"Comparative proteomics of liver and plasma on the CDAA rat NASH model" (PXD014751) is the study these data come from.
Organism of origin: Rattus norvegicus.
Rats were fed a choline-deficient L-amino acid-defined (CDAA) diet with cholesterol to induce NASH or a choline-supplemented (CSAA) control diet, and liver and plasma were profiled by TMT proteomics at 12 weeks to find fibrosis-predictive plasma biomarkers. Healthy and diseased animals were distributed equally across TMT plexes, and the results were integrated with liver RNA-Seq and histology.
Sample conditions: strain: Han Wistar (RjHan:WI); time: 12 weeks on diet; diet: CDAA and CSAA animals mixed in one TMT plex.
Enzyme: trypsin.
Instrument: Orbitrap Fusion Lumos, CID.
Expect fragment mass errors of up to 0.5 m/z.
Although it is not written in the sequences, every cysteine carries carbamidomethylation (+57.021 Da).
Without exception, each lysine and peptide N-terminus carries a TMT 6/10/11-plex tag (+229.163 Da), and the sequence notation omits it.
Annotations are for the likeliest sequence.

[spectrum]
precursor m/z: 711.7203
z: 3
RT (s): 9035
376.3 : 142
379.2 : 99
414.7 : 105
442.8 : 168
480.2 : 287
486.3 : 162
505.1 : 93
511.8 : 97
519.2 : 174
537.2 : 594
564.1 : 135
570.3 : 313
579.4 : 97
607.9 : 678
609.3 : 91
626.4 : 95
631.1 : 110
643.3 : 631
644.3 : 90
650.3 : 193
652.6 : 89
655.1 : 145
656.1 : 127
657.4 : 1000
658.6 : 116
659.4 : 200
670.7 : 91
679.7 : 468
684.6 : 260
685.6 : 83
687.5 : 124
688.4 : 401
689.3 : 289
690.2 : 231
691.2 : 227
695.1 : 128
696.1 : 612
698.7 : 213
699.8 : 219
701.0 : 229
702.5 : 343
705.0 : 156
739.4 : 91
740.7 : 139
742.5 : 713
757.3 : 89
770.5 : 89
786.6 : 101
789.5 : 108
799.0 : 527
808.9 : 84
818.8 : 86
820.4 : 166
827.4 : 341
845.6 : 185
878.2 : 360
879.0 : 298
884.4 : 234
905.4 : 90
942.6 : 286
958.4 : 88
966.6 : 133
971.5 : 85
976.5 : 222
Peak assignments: y3 at 379.2, y4 at 480.2, y5 at 537.2, y6 at 650.3, y8 at 820.4, y10 at 976.5, b5 at 688.4, b7 at 884.4, b10++ at 579.4, b11++ at 607.9, b12++ at 657.4, b14++ at 742.5, b15++ at 799.0, b16++ at 827.4, b17++ at 878.2, y5-H2O at 519.2, b10-H2O++ at 570.3
Potential peptides:
1) TASAQPVSSVGVLGLGTM[Oxidation]GR (0.90)
Modifications: oxidation on M18; Formula: C87[13C]4H158N25[15N]O30S; Theoretical neutral mass: 2132.1462 Da; Mass error: -3.4 ppm; Cleavages seen: 9 of 19; Protein match: Peroxisomal bifunctional enzyme (Ehhadh, P07896); Position in protein: 290-309; Species: Rattus norvegicus; Observed mass: 2132.139 Da